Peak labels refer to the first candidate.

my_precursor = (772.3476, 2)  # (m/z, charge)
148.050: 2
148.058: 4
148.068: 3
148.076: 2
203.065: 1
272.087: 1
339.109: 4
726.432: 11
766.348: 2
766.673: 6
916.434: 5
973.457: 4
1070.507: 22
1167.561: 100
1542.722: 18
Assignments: 916.434 y8; 973.457 y9; 1070.507 y10; 1167.561 y11; 203.065 b2; 272.087 b3-H2O
Top candidate: DSSSPPGPGDLTEER (very likely, 90%)
PTMs: none; Elemental formula: C62H98N18O28; Theoretical neutral mass: 1542.6798 Da; Backbone bonds with an ion: 5 of 14; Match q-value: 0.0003; Neutral mass: 1542.681 Da

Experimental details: Sampled organism(s): Mus musculus. The sample: material: CD4+ effector T cells; extract: Strep-Tactin affinity purification of PD-1 complexes. Enzyme: trypsin. Mass spectrometer: Orbitrap Fusion Lumos. Peaks come from MaxQuant's processed lists, in which most multiply charged fragments are given as 1+.